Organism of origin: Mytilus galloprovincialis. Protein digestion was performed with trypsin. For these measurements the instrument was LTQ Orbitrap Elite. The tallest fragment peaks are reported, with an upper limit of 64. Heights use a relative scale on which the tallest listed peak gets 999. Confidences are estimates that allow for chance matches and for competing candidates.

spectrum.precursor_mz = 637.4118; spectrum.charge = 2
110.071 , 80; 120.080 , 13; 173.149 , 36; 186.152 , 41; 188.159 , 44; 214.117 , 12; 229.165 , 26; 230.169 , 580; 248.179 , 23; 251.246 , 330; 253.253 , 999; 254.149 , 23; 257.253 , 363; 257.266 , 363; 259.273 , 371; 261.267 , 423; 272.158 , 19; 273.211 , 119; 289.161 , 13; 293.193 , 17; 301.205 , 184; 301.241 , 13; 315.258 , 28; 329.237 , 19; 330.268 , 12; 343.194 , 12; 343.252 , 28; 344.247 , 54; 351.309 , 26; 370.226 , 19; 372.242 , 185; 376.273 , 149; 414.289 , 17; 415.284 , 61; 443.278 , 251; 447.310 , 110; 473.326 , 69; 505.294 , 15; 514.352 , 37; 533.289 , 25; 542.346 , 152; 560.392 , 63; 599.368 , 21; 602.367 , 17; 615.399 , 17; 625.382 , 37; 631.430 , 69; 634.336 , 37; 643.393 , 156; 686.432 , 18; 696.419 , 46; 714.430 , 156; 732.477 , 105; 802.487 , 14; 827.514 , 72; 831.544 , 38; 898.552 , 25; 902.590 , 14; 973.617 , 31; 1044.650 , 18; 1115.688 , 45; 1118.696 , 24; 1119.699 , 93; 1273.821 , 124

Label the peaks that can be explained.
intact tag at 230.169, internal AVT-H2O at 254.149, internal AVT at 272.158, a1 at 273.211, b1 at 301.205, internal AAVT at 343.194, a2 at 344.247, b2 at 372.242, y1 at 376.273, a3 at 415.284, b3 at 443.278, y2 at 447.310, a4 at 514.352, b4 at 542.346, y3 at 560.392, a5 at 615.399, b5-H2O at 625.382, y4 at 631.430, b5 at 643.393, a6 at 686.432, b6-H2O at 696.419, b6 at 714.430, y5 at 732.477, b7 at 827.514, y6 at 831.544, b8 at 898.552, y7 at 902.590, y8 at 973.617, precursor at 1273.821

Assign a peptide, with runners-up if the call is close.
(+229.16)-AAAVTALAK(+229.16)
Estimated probability: 99%

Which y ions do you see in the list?
y1, y2, y3, y4, y5, y6, y7 and y8.

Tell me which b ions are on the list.
b1, b2, b3, b4, b5, b6, b7 and b8.